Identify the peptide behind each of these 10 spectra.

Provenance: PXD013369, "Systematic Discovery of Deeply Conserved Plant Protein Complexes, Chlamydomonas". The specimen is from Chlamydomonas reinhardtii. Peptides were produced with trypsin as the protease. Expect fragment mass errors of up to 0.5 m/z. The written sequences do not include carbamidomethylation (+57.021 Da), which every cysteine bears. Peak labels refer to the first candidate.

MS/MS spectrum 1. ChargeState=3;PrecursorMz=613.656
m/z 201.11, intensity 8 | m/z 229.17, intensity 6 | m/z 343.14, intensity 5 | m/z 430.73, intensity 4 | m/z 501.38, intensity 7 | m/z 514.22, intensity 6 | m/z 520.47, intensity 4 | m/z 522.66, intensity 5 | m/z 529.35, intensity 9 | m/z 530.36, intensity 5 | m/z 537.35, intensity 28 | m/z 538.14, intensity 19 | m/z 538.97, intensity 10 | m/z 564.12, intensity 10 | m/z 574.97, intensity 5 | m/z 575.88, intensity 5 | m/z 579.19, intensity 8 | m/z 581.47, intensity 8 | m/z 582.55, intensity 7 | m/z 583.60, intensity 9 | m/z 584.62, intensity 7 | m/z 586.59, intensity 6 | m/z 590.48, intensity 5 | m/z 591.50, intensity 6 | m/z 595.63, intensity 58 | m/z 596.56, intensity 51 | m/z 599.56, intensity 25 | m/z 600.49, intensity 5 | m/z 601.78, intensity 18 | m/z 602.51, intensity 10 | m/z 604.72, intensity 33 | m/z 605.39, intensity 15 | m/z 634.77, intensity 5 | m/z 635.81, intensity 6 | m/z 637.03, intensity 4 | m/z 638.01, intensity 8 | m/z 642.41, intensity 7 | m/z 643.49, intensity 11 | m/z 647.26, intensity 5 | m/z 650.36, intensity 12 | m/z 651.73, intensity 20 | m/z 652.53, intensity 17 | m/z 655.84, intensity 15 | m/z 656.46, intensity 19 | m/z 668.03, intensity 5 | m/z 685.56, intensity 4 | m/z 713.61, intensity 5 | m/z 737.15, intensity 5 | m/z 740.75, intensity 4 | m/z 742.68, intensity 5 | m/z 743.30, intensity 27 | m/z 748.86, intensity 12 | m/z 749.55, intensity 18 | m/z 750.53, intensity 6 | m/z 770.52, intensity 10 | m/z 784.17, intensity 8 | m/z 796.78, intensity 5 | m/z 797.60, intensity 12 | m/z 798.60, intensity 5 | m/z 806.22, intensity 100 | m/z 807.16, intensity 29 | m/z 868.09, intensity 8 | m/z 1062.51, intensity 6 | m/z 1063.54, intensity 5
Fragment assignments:
537.35	y4
650.36	y5
430.73	y7²⁺
564.12	y9²⁺
599.56	y10²⁺
655.84	y11²⁺
748.86	y12²⁺
806.22	y13²⁺
229.17	b2
343.14	b3
529.35	b4
642.41	b5
713.61	b6
595.63	b10²⁺
651.73	b11²⁺
201.11	a2
Suggested sequence: DINWLAHEPLLNTFR (0.99)
Chemical formula: C85H127N23O23
Bond coverage: 8 of 14
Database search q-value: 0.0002

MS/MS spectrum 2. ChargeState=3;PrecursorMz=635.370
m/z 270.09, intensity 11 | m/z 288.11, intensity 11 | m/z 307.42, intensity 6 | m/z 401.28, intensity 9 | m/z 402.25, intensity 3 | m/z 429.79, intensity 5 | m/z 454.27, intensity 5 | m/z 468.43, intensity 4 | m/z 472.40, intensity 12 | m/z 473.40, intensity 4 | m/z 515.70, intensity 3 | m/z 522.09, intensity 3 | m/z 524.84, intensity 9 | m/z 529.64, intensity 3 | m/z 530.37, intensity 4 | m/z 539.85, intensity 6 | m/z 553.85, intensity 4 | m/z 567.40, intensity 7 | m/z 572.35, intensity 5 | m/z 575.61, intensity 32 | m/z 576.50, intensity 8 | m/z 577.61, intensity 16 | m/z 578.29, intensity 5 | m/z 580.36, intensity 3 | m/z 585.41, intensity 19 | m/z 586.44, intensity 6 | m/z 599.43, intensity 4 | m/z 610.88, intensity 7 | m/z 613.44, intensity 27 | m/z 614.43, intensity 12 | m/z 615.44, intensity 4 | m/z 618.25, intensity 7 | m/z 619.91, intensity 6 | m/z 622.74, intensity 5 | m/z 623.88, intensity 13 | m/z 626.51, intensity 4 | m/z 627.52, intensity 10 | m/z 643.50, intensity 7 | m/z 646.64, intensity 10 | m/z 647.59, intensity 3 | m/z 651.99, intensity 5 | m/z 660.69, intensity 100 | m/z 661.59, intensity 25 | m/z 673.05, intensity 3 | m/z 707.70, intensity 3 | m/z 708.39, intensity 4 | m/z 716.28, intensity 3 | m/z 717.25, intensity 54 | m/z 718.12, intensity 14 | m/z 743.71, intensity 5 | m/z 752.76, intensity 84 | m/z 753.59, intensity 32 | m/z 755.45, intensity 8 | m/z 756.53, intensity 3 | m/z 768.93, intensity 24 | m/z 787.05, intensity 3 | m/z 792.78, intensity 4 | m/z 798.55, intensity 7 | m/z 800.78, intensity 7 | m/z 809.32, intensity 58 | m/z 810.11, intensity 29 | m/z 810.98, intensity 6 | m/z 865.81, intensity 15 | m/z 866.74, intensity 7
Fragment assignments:
613.44	y5
798.55	y7
524.84	y9²⁺
575.61	y10²⁺
660.69	y12²⁺
717.25	y13²⁺
752.76	y14²⁺
577.61	y16³⁺
401.28	b4
472.40	b5
585.41	b6
755.45	b8
646.64	b13²⁺
270.09	b3-H2O or y2-H2O
288.11	b3 or y2
809.32	y15²⁺ or b16²⁺
865.81	y16²⁺ or b17²⁺
402.25	b4 M+1
473.40	b5 M+1
586.44	b6 M+1
614.43	y5 M+1
756.53	b8 M+1
Suggested sequence: SSIIAIGLTIHNAPVELR (0.99)
Chemical formula: C85H146N24O25
Bond coverage: 8 of 17
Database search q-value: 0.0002

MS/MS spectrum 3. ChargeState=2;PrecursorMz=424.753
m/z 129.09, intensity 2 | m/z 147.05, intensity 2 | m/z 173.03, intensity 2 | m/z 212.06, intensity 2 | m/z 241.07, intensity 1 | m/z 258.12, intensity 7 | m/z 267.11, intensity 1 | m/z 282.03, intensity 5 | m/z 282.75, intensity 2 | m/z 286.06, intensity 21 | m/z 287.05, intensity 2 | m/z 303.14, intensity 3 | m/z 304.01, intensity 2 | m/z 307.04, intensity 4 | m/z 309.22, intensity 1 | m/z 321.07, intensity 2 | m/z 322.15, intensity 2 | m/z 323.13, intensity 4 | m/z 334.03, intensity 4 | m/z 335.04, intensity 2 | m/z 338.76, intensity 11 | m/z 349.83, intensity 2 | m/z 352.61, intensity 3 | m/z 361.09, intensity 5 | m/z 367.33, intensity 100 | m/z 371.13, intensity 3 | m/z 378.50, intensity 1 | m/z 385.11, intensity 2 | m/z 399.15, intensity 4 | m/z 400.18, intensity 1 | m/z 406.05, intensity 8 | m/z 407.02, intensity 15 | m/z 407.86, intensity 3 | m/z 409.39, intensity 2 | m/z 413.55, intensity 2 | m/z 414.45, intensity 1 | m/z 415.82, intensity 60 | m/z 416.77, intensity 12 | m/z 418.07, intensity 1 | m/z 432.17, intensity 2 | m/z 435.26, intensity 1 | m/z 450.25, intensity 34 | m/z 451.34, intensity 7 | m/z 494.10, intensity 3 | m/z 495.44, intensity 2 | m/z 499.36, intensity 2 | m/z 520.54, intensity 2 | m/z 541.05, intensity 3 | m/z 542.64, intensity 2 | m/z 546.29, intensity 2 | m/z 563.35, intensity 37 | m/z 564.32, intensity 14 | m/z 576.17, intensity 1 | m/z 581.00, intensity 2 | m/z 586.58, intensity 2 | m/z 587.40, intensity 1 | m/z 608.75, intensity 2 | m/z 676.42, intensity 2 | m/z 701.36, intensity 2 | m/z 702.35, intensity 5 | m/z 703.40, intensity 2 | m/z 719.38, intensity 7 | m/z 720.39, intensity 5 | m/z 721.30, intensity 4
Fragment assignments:
147.05	y1
303.14	y2
450.25	y3
563.35	y4
338.76	y5²⁺
367.33	y6²⁺
286.06	b3
399.15	b4
702.35	b6
258.12	a3
371.13	a4
415.82	prec-H2O²⁺
400.18	b4 M+1
451.34	y3 M+1
564.32	y4 M+1
703.40	b6 M+1
Suggested sequence: DGLIFRK (0.99)
Chemical formula: C39H65N11O10
Bond coverage: 6 of 6
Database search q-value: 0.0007

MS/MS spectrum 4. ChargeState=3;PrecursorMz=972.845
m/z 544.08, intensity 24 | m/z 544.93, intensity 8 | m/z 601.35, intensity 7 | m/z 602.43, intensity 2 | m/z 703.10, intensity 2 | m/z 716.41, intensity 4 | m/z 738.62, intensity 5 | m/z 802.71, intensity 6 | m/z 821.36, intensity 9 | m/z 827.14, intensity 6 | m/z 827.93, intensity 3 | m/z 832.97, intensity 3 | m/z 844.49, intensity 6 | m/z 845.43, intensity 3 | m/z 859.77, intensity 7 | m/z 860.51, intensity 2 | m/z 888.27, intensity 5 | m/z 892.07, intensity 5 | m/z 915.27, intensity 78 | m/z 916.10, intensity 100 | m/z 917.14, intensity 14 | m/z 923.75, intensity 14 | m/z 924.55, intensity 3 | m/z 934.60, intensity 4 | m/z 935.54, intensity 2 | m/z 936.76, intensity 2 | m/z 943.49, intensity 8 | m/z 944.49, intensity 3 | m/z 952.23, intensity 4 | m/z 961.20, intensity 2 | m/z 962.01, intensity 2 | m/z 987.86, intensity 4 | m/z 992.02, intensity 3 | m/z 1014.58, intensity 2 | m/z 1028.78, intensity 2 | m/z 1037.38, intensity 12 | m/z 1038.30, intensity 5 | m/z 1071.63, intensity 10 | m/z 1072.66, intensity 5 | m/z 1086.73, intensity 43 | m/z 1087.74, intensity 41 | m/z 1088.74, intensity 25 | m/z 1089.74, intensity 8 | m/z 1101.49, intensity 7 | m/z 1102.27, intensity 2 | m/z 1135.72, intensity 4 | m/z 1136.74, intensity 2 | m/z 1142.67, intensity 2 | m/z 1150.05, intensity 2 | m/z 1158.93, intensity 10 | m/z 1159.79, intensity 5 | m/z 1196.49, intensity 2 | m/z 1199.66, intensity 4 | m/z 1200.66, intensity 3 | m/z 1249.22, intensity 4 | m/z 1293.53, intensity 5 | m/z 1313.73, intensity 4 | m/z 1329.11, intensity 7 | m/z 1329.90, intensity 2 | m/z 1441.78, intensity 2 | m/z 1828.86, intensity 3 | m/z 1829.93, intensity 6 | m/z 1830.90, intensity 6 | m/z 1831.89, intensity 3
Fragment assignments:
601.35	y7
716.41	y8
844.49	y9
943.49	y10
1014.58	y11
1071.63	y12
1142.67	y13
1199.66	y14
1313.73	y15
1441.78	y17
1135.72	b12
703.10	b15²⁺
738.62	b16²⁺
802.71	b18²⁺
859.77	b19²⁺
888.27	b20²⁺
923.75	b21²⁺
952.23	b22²⁺
1037.38	b24²⁺
1158.93	b26²⁺
602.43	y7 M+1
845.43	y9 M+1
944.49	y10 M+1
1072.66	y12 M+1
1136.74	b12 M+1
1200.66	y14 M+1
Suggested sequence: KPALKPAAAGTEPTAAGANGAGAVQDPTAAGGK (0.90)
Chemical formula: C124H206N38O43
Bond coverage: 12 of 32
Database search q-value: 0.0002

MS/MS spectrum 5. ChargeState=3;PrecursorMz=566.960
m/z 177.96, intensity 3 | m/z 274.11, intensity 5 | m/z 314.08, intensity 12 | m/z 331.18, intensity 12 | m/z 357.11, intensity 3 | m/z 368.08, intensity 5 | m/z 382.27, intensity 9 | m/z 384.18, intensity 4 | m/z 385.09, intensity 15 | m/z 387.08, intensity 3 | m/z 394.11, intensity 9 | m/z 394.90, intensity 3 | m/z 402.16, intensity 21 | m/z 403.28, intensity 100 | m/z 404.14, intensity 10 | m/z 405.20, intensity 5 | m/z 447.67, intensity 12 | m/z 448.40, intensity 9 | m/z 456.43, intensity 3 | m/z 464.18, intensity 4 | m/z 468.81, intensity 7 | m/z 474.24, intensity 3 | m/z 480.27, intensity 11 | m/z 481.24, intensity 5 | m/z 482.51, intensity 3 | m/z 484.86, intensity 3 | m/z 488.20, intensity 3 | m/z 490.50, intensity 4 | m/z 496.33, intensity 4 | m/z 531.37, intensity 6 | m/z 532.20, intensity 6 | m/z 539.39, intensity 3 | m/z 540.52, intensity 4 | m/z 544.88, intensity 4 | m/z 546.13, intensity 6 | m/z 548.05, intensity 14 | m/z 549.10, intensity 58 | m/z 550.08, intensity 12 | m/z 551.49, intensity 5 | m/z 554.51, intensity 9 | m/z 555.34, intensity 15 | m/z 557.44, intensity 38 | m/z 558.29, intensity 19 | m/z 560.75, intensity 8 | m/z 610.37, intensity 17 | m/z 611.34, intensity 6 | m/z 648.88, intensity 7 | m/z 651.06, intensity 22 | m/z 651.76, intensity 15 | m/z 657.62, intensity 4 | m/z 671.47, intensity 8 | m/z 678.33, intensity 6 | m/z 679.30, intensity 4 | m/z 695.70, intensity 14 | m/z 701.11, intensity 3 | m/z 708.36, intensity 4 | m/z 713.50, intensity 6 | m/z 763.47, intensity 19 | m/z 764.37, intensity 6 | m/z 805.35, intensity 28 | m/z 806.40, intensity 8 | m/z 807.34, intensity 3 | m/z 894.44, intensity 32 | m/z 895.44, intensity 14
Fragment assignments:
274.11	y2
474.24	y4
708.36	y6
805.35	y7
468.81	y8²⁺
610.37	y11²⁺
480.27	b4
382.27	b7²⁺
894.44	b8
447.67	b8²⁺
496.33	b9²⁺
648.88	b12²⁺
713.50	b13²⁺
394.11	y7-H2O²⁺
403.28	y3 or y7²⁺
481.24	b4 M+1
806.40	y7 M+1
895.44	b8 M+1
Suggested sequence: RPLIPADMPM(+15.99)SAEVR (0.99)
Chemical formula: C72H123N21O22S2
Bond coverage: 7 of 14
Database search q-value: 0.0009

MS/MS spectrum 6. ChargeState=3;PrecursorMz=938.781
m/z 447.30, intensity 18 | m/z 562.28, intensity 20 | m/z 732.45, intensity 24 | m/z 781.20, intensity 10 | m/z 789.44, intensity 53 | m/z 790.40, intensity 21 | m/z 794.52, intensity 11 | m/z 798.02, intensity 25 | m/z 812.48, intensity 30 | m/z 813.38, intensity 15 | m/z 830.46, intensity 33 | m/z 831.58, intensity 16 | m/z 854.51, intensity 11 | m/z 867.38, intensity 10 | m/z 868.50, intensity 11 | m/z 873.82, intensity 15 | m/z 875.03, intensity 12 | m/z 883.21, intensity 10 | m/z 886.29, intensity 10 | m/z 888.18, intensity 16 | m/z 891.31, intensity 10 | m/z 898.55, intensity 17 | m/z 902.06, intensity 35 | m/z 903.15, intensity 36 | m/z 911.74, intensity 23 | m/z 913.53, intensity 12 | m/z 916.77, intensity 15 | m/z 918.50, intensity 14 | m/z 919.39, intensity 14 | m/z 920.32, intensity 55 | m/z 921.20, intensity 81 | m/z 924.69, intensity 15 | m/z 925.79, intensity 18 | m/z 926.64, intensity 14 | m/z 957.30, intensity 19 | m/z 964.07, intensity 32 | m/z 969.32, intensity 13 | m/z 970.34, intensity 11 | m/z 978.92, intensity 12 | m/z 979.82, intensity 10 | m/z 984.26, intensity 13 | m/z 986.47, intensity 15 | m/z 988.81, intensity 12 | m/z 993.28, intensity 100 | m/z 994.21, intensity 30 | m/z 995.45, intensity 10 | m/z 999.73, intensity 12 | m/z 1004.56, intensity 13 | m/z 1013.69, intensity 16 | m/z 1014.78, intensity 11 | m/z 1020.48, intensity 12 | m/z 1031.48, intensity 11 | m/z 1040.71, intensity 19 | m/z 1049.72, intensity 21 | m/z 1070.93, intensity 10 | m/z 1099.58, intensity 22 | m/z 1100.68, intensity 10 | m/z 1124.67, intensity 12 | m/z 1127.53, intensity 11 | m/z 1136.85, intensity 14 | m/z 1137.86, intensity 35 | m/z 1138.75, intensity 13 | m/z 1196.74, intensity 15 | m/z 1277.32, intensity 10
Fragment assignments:
447.30	y4
562.28	y5
732.45	y7
789.44	y8
1099.58	y10
888.18	y16²⁺
993.28	y18²⁺
1049.72	y19²⁺
830.46	b9
1013.69	b19²⁺
1277.32	b25²⁺
918.50	y9-H2O
812.48	b9-H2O
1004.56	b19-H2O²⁺
1040.71	b11 or y19-H2O²⁺
790.40	y8 M+1
813.38	b9-H2O M+1
831.58	b9 M+1
1100.68	y10 M+1
Suggested sequence: VEASADGSLPLSIDSCLYFGGLDQGSR (0.90)
Chemical formula: C120H188N32O44S
Bond coverage: 9 of 26
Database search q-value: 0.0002

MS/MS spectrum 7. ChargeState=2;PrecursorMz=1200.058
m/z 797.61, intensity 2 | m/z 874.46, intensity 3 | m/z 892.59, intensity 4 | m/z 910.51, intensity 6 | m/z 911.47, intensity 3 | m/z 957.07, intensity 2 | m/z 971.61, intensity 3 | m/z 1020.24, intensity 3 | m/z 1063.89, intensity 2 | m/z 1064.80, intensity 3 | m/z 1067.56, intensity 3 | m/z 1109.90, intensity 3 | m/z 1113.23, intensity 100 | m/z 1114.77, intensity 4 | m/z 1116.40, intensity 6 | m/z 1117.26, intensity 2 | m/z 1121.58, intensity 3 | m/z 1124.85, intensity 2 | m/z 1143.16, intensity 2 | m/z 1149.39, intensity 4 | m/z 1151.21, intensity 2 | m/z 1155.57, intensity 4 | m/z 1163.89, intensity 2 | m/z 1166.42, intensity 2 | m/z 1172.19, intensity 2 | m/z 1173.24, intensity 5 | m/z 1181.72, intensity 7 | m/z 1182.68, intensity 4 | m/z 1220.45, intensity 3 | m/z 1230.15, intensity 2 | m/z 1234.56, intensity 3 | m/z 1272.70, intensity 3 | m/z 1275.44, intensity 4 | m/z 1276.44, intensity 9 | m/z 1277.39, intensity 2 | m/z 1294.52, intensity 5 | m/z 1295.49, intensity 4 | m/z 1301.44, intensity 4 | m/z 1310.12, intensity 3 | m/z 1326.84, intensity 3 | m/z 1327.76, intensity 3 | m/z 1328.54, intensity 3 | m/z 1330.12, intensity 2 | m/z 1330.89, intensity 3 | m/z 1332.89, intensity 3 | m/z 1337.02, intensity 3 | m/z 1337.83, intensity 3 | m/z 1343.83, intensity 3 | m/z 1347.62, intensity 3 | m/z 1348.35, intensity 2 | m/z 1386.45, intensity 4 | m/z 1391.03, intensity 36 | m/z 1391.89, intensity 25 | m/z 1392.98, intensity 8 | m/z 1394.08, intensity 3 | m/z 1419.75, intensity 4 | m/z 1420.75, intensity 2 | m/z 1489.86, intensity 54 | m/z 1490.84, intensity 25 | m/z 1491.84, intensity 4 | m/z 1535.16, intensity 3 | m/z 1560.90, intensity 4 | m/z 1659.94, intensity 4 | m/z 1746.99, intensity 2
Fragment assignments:
1121.58	y11
1234.56	y12
1489.86	y15
1659.94	y17
1746.99	y18
797.61	b7
910.51	b8
892.59	b8-H2O
911.47	b8 M+1
Suggested sequence: WDYSTSGIPSALTEEMEAAAAAK (0.90)
Chemical formula: C104H159N25O38S
Bond coverage: 6 of 22
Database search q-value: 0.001

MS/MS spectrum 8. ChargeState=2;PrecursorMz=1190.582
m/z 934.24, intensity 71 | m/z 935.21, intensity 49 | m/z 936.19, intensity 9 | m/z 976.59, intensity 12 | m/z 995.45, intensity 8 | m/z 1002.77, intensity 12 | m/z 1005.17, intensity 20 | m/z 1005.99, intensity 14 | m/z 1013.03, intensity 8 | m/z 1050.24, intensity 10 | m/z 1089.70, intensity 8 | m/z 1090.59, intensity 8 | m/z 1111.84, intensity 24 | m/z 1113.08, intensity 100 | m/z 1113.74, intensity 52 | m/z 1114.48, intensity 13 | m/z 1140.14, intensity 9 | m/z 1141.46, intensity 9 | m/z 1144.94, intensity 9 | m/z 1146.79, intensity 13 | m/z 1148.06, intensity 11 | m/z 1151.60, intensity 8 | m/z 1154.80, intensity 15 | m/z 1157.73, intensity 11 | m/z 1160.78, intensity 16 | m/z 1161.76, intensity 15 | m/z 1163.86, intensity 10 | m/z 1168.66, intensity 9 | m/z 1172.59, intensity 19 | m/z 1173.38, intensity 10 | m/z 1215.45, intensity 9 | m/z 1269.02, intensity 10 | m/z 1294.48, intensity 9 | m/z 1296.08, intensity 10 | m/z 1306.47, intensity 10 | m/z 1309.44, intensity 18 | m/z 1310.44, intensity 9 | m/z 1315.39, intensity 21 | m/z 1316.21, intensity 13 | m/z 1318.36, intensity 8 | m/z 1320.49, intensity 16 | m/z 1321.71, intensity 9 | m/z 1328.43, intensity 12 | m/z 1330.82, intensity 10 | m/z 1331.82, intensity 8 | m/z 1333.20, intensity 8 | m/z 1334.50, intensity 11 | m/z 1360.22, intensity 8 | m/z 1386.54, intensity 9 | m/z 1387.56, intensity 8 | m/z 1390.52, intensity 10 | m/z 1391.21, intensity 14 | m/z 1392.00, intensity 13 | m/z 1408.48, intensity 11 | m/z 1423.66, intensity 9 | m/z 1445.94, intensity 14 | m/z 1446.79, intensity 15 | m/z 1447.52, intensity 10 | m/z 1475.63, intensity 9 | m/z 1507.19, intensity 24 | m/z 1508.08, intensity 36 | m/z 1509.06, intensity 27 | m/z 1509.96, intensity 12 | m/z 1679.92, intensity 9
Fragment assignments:
976.59	y9
1089.70	y10
1160.78	y11
1330.82	y13
1445.94	y14
1679.92	y16
1090.59	b10-NH3
1161.76	y11 M+1
1331.82	y13 M+1
1446.79	y14 M+1
Suggested sequence: QNDVLMSFDGIAIANDGTVPFR (0.90)
Chemical formula: C104H162N28O34S
Bond coverage: 6 of 21
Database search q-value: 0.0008

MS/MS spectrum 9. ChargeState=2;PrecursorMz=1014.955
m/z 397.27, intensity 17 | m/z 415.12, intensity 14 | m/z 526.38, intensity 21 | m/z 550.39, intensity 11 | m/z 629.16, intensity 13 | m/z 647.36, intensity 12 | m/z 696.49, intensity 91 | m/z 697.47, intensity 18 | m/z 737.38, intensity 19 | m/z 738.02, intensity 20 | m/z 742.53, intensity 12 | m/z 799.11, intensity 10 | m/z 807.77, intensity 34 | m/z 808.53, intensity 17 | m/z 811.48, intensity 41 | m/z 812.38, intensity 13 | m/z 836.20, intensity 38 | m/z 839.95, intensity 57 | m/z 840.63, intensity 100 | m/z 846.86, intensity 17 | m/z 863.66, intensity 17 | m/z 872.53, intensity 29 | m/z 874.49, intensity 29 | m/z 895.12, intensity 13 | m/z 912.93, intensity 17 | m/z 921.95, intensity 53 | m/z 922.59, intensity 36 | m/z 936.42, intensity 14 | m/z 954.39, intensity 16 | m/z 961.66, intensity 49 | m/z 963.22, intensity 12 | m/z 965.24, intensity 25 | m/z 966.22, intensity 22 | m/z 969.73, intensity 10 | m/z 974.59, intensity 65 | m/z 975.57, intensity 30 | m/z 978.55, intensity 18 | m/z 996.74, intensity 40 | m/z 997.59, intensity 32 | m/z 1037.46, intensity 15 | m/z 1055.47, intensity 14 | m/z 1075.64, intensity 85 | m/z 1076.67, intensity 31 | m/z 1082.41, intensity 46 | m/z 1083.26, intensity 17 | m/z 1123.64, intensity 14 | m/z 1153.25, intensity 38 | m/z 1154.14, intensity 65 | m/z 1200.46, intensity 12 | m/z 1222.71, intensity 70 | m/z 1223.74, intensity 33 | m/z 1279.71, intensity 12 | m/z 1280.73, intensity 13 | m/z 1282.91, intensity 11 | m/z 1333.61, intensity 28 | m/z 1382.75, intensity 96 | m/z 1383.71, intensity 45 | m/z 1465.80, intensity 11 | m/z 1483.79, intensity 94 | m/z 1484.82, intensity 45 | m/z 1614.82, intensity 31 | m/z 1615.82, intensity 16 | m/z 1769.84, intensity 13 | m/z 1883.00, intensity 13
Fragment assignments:
526.38	y4
696.49	y6
811.48	y7
974.59	y8
1075.64	y9
1222.71	y10
1382.75	y11
1483.79	y12
742.53	y12²⁺
1614.82	y13
872.53	y14²⁺
921.95	y15²⁺
415.12	b4
647.36	b6
954.39	b8
1055.47	b9
1333.61	b11
1769.84	b15
1883.00	b16
1465.80	y12-H2O
799.11	y13-H2O²⁺
863.66	y14-H2O²⁺
936.42	b8-H2O
1037.46	b9-H2O
1200.46	b10-H2O
397.27	b4-H2O or y3
697.47	y6 M+1
812.38	y7 M+1
975.57	y8 M+1
1076.67	y9 M+1
1223.74	y10 M+1
1383.71	y11 M+1
1484.82	y12 M+1
1615.82	y13 M+1
Suggested sequence: ADVEMTCFTYDGIEHIK (0.99)
Chemical formula: C88H133N21O30S2
Bond coverage: 13 of 16
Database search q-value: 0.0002

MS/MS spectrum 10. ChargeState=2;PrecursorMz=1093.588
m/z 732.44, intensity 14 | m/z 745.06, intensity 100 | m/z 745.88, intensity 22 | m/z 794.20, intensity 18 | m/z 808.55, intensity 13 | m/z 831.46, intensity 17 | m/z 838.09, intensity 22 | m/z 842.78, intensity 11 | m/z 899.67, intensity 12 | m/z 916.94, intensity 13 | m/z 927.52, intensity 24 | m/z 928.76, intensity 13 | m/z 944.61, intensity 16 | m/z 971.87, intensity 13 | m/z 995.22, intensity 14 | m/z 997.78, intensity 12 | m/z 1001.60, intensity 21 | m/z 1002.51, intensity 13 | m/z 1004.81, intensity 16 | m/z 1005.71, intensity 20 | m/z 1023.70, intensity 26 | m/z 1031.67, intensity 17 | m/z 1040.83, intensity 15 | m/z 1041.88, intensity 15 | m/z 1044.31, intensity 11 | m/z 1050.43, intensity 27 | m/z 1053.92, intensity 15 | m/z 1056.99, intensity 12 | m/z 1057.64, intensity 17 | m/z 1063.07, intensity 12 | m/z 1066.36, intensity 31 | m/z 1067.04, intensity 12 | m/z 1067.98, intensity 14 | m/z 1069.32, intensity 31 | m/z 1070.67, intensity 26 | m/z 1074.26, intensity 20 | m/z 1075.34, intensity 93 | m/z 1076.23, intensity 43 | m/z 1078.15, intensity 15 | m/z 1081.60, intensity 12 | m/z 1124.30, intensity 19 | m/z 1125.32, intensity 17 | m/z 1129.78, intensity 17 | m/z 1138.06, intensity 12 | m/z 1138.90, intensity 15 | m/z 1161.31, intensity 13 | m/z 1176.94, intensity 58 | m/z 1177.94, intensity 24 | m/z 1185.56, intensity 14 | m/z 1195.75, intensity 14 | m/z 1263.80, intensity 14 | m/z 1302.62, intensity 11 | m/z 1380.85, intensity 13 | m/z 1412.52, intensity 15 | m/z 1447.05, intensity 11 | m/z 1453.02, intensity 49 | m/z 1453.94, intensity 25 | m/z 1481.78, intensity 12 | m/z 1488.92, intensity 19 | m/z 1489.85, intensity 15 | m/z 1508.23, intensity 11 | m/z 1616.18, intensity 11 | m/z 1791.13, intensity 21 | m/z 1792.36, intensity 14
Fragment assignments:
732.44	y6
1001.60	y9
1129.78	y10
1453.02	y13
808.55	y14²⁺
1057.64	b10
1185.56	b11
831.46	b8 or y7
927.52	y8-NH3 or b9-NH3
944.61	y8 or b9
1002.51	y9 M+1
1453.94	y13 M+1
Suggested sequence: EGAVVDYPLLQGIVQAMNIR (0.90)
Chemical formula: C97H160N26O29S
Bond coverage: 5 of 19
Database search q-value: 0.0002